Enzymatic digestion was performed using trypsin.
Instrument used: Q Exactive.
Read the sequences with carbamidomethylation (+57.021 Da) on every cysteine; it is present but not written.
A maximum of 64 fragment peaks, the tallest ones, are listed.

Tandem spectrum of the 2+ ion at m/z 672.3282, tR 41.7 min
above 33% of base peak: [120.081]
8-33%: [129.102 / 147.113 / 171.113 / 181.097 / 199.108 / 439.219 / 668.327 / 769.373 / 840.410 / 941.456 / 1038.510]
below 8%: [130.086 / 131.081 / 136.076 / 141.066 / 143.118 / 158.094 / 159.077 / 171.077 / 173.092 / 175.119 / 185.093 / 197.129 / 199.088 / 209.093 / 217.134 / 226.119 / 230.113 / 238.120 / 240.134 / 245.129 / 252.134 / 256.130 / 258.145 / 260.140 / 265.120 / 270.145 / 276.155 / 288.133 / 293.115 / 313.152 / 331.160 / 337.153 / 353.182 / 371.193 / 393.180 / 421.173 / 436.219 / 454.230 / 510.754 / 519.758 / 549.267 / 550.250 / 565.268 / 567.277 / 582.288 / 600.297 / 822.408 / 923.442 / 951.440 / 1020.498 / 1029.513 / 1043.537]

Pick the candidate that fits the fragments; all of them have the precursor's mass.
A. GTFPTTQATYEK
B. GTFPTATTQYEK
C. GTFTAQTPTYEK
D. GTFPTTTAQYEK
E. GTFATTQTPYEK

GTFPTATTQYEK, choice B. Matched b and y ions per candidate: 8 for A, 11 for B, 6 for C, 9 for D and 6 for E.

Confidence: high
Annotation: immonium F = 120.081, y1-H2O+ = 129.102, y8+ = 941.456, y7+ = 840.410, y9+ = 1038.510, internal PT-CO = 171.113, y6+ = 769.373, y1+ = 147.113, y3+ = 439.219, internal PT = 199.108, y5+ = 668.327, internal PT-H2O = 181.097, y1-NH3+ = 130.086, immonium Y = 136.076, b3-H2O+ = 288.133, internal TQ = 230.113, internal PTA-H2O = 252.134, b2-H2O+ = 141.066, y9++ = 519.758, y2-H2O+ = 258.145, y4+ = 567.277, y2+ = 276.155, y4-NH3+ = 550.250, b2+ = 159.077, internal TA = 173.092, internal PTAT = 371.193, y8-H2O+ = 923.442, y4-H2O+ = 549.267, internal FP-CO = 217.134, internal TTQ = 331.160, internal PTATTQ = 600.297, a2+ = 131.081, internal PTA = 270.145, y9-H2O+ = 1020.498, internal TTQ-H2O = 313.152, y9-H2O++ = 510.754, internal FP = 245.129, internal YE-CO = 265.120, internal QYE = 421.173, internal YE = 293.115